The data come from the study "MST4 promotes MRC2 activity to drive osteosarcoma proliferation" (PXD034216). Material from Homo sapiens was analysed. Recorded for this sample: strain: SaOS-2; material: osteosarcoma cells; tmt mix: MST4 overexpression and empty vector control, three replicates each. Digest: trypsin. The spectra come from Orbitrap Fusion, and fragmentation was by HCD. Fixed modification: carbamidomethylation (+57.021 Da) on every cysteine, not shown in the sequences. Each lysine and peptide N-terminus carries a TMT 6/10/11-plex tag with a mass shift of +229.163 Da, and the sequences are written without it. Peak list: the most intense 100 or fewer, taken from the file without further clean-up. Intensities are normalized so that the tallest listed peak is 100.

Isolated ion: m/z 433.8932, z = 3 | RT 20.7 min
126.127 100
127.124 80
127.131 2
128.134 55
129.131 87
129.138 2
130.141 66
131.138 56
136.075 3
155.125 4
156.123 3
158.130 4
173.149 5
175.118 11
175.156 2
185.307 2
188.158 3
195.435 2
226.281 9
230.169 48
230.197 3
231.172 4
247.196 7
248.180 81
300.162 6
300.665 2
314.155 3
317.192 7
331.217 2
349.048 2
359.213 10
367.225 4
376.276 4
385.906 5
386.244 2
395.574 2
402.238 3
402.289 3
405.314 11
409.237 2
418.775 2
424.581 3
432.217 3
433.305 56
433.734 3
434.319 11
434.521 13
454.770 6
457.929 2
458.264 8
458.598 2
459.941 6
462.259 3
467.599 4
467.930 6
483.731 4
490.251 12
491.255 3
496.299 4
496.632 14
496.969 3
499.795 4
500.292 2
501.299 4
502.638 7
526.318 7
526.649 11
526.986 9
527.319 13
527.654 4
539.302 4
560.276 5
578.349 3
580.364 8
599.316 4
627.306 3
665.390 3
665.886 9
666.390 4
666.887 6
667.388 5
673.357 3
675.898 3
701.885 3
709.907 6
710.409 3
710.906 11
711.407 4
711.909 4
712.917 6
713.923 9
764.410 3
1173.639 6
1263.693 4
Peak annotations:
126.127	tag reporter
127.124	tag reporter
127.131	tag reporter
128.134	tag reporter
129.131	tag reporter
129.138	tag reporter
130.141	tag reporter
131.138	tag reporter
175.118	y1
230.169	whole tag
231.172	whole tag M+1
300.162	y3-NH3
314.155	b3²⁺
317.192	y3
331.217	a1
359.213	b1
432.217	y4
462.259	a2
483.731	b6-NH3²⁺
490.251	b2
491.255	b2 M+1
560.276	y5
599.316	a3
627.306	b3
673.357	y6
ID: EMHLQDAAR
Match confidence: 99%
PTMs: only the fixed ones
Molecular formula: C51[13C]4H91N16[15N]O17S
Calculated monoisotopic mass: 1298.6604 Da
Mass error: -2.0 ppm
Backbone bonds with an ion: 7 of 8
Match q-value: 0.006
Species: Homo sapiens
Neutral mass: 1298.658 Da